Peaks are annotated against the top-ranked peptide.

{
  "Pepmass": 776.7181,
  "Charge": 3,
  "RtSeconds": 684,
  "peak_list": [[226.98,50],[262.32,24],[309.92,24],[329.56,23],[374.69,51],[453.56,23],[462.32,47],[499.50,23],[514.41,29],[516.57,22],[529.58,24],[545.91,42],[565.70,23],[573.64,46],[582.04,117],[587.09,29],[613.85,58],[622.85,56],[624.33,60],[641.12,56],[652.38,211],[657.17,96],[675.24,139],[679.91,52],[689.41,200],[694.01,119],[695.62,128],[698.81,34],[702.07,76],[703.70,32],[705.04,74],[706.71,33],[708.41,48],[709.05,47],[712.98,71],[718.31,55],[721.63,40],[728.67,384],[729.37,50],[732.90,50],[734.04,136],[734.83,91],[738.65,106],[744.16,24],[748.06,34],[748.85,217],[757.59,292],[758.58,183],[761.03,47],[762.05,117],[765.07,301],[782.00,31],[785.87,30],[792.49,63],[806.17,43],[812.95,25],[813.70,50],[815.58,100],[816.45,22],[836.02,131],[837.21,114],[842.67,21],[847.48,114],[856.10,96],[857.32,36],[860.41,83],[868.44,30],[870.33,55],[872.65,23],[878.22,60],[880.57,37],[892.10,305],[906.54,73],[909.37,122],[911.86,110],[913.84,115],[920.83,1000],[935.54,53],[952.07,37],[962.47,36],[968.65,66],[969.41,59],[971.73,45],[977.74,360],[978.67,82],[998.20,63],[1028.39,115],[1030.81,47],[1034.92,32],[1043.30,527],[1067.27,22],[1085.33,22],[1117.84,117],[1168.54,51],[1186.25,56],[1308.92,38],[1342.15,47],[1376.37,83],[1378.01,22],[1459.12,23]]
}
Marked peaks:
920.83 y18^2
1043.30 y20^2
977.74 y19^2
757.59 y15^2
748.85 y15-NH3^2 or y15-H2O^2
652.38 y19^3
695.62 y20^3
582.04 y17^3
1028.39 y10
657.17 b20^3 or y6
842.67 y8
Interpretation: GSVMNPNDHPHGGGEGKSPIGRK
Assignment confidence: high
Mass error: +5.8 ppm | Matched intensity: 34% | Cleavages seen: 7 of 22 | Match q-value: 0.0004 | Taxon: Trichococcus patagoniensis | Neutral mass: 2327.132 Da | Order not fixed by the main ion series: G1-V3, N7-D8, H9-G13, G14-E15, G16-K23

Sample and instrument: The sample was prepared from Trichococcus patagoniensis. The study examines cold adaptation in the psychrotolerant bacterium Trichococcus patagoniensis, which grows best at 30 °C but can grow below 0 °C and produces exopolysaccharide in the cold. Proteomes of cells grown at 0 °C and 30 °C were compared in quadruplicate cultures. Each sample was split into 4 gel slices, and the exopolysaccharide was characterised. Sample details: strain: DSM 18806T; material: cells; treatment: growth at 30 °C; extract: French press lysate, in-gel tryptic digest; fraction: gel slice c. The peptides result from digestion with trypsin. Fragmentation: CID; instrument: LTQ Orbitrap. Fragments were measured at unit resolution, so match them within 0.5 m/z.